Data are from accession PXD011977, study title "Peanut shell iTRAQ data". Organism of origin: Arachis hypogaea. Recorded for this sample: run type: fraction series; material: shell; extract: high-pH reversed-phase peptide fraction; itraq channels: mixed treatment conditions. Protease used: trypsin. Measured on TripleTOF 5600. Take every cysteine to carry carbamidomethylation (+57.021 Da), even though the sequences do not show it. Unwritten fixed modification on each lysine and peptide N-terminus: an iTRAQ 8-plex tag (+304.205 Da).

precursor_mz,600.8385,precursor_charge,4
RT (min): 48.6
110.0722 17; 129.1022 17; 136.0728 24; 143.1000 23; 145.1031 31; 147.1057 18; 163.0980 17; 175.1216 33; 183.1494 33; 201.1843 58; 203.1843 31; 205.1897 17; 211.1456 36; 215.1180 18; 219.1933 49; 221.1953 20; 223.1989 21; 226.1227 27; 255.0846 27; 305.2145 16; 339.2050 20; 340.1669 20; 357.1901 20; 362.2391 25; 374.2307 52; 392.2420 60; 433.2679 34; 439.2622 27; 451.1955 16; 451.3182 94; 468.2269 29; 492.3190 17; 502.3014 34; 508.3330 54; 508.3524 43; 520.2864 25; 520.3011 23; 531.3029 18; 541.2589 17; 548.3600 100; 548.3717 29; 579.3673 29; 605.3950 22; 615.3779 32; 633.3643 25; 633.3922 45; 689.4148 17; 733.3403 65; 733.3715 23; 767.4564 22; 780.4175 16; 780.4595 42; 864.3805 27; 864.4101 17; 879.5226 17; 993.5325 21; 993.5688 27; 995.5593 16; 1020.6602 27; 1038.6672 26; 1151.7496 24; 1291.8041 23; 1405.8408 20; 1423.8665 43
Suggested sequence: KLTSLASNLMSDLQDR 90%
Modifications: only the fixed ones
Molecular formula: C88[13C]14H178N28[15N]2O33S
Calculated monoisotopic mass: 2399.3304 Da
Precursor mass error: -2.3 ppm
Share of listed intensity explained: 13%
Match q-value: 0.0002
From protein: Arf-GAP domain-containing protein (Ahy_A01g004093, A0A445EVC7)
Species: Arachis hypogaea
Peaks accounted for:
y6	733.3403
y7	864.3805
b4-H2O	1020.6602
b4	1038.6672
b5	1151.7496
b7-H2O	1291.8041
b8-H2O	1405.8408
b8	1423.8665